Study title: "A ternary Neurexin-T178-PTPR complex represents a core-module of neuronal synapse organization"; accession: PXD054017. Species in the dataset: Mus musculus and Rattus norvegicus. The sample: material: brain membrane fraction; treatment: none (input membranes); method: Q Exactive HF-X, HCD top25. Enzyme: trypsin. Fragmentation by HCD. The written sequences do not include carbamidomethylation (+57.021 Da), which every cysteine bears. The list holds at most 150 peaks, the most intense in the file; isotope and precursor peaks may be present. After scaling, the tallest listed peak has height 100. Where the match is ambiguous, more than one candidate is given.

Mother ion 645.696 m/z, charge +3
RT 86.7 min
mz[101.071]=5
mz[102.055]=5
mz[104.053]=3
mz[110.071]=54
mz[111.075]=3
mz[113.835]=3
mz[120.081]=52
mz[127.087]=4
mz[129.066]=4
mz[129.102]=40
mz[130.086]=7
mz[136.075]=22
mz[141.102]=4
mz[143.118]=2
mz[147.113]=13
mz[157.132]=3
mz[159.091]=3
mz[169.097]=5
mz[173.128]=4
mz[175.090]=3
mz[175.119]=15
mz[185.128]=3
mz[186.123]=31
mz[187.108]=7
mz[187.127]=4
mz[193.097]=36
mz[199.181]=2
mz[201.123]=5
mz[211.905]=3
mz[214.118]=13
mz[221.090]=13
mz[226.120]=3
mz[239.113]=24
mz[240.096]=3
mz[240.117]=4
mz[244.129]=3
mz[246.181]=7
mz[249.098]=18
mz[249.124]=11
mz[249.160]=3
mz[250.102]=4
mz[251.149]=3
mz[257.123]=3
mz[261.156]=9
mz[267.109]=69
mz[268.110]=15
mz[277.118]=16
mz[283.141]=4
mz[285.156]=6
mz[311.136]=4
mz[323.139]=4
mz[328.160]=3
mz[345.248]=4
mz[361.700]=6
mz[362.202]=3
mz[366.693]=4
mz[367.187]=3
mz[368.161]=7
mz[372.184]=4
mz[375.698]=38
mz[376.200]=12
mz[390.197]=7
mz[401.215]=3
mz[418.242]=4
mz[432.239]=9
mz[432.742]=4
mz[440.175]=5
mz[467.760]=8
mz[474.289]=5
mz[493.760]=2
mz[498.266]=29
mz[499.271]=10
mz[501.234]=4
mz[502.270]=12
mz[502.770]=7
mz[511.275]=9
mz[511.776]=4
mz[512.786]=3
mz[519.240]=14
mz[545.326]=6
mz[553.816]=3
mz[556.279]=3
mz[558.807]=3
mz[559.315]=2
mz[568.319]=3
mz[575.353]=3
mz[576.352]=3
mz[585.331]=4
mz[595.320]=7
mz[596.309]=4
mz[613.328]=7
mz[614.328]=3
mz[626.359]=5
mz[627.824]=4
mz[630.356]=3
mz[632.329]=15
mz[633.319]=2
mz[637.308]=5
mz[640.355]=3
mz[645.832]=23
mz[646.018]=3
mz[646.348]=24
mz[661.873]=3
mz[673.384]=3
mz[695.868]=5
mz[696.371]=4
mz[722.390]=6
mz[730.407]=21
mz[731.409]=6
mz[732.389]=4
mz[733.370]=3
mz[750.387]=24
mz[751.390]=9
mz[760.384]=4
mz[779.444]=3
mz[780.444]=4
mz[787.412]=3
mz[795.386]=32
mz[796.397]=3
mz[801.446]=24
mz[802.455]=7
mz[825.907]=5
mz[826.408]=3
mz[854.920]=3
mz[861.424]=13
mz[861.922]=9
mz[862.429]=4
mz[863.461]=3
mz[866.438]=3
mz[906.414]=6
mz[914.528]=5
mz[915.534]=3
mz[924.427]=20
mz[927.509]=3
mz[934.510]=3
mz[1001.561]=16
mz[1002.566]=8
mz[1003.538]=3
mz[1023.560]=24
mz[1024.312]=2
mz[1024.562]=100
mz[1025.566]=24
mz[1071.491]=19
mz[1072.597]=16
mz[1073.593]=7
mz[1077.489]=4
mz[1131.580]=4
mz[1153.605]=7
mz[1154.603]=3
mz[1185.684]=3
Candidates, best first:
1. KGNT(+27.99)ALHIASLAGQAEVVK	35%
2. something else	65%
What each peak is:
101.07  imm(Q)
102.06  imm(E)
110.07  imm(H)
111.08  imm(H) 13C
129.10  y1-H2O
130.09  y1-NH3
147.11  y1
169.10  b2-NH3
173.13  y3++
186.12  b2
187.13  b2 13C
246.18  y2
257.12  AGQ internal
283.14  b3-NH3
328.16  AGQA internal
345.25  y3
366.69  b7-H2O++
367.19  b7-NH3++
375.70  b7++
376.20  b7++ 13C
432.24  b8++
432.74  b8++ 13C
467.76  b9++
474.29  y4
502.27  b10-H2O++
502.77  b10-H2O++ 13C
511.28  b10++
511.78  b10++ 13C
545.33  y5
558.81  b11-H2O++
559.32  b11-H2O++ 13C
585.33  a6
595.32  b6-H2O
613.33  b6
614.33  b6 13C
661.87  y13++
673.38  y6
695.87  b14++
696.37  b14++ 13C
722.39  b15-H2O++
730.41  y7
731.41  y7 13C
750.39  b7
751.39  b7 13C
801.45  y8
802.46  y8 13C
914.53  y9
915.53  y9 13C
934.51  b9
1001.56  y10
1002.57  y10 13C
1003.54  b10-H2O
1072.60  y11
1073.59  y11 13C
1185.68  y12